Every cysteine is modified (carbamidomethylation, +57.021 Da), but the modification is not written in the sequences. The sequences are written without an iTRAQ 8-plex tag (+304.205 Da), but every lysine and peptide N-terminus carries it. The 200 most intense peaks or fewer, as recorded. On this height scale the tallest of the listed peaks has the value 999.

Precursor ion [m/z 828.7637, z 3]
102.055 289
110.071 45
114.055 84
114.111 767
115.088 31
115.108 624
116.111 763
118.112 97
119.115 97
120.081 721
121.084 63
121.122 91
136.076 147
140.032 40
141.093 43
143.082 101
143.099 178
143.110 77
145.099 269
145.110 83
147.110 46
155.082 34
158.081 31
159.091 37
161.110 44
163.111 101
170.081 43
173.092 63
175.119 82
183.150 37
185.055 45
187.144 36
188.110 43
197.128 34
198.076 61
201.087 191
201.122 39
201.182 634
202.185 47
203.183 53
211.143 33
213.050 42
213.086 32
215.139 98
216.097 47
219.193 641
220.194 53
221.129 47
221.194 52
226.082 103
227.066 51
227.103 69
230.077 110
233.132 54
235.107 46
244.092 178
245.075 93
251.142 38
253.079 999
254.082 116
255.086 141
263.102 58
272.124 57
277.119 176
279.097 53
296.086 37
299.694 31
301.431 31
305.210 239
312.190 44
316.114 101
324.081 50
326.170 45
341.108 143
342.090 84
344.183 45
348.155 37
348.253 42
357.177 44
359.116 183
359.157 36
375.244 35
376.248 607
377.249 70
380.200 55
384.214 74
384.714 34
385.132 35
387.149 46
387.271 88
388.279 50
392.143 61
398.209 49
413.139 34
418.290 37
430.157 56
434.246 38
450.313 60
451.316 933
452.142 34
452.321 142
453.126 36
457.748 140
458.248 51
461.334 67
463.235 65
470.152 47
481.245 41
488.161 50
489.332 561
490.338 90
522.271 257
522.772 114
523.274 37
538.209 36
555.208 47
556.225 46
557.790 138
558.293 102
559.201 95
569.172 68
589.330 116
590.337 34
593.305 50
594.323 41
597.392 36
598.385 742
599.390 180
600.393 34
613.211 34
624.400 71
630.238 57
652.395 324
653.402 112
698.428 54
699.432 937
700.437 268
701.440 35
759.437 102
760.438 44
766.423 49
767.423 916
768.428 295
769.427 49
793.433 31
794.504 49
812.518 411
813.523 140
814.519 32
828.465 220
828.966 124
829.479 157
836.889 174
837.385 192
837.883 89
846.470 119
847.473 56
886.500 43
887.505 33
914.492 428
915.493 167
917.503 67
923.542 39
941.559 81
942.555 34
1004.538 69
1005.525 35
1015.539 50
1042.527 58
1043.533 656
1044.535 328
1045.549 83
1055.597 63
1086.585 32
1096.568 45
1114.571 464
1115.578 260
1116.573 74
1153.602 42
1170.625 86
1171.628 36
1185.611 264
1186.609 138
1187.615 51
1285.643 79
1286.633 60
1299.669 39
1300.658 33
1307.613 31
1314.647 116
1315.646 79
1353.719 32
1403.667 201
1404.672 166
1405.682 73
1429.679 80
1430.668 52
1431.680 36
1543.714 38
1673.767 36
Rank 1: ALYDFEAAEDNELTFK (99%)
Precursor mass error: +0.5 ppm | Bonds covered: 15 of 15 | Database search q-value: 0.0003 | Protein match: Putative signal transducing adapter molecule 1 (C7M84_008018, A0A423TAQ1) | Order not fixed by the main ion series: none
Fragment ions:
102.055,Imm-E
114.111,reporter
115.088,internal AA-CO
115.108,reporter
116.111,reporter
118.112,reporter
119.115,reporter
121.122,reporter
136.076,Imm-Y
143.082,internal AA
173.092,internal EA-CO
187.144,internal LT-CO
197.128,internal LT-H2O
201.087,internal EA
215.139,internal LT
216.097,internal NE-CO
226.082,internal NE-H2O
227.066,internal ED-H2O
230.077,internal DN
235.107,internal DF-CO
244.092,internal NE
245.075,internal ED
263.102,internal DF
272.124,internal EAA
277.119,internal FE
279.097,internal YD
299.694,y2++
305.210,cleaved tag
316.114,internal AED
326.170,internal ELT-H2O
344.183,internal ELT
348.155,internal FEA
348.253,a1
357.177,internal NEL
376.248,b1
377.249,b1 isotope
387.149,internal AAED
392.143,internal DFE
430.157,internal AEDN
451.316,y1
452.321,y1 isotope
461.334,a2
488.161,internal EDNE
489.332,b2
490.338,b2 isotope
555.208,internal YDFE
598.385,y2
599.390,y2 isotope
600.393,y2 2nd isotope
624.400,a3
652.395,b3
653.402,b3 isotope
699.432,y3
700.437,y3 isotope
701.440,y3 2nd isotope
767.423,b4
768.428,b4 isotope
769.427,b4 2nd isotope
794.504,y4-H2O
812.518,y4
813.523,y4 isotope
814.519,y4 2nd isotope
886.500,a5
887.505,a5 isotope
914.492,b5
915.493,b5 isotope
923.542,y5-H2O
941.559,y5
942.555,y5 isotope
1015.539,a6
1043.533,b6
1044.535,b6 isotope
1055.597,y6
1096.568,b7-H2O
1114.571,b7
1115.578,b7 isotope
1116.573,b7 2nd isotope
1153.602,y7-NH3
1170.625,y7
1171.628,y7 isotope
1185.611,b8
1186.609,b8 isotope
1187.615,b8 2nd isotope
1299.669,y8
1314.647,b9
1315.646,b9 isotope
1429.679,b10
1543.714,b11

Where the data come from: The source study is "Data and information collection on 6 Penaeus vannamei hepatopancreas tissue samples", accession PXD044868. Sample source (organism): Penaeus vannamei. Sample details: material: hepatopancreas; treatment: white spot syndrome virus infection; time: 12 h post infection. The digestion used trypsin. Instrument used: Q Exactive HF.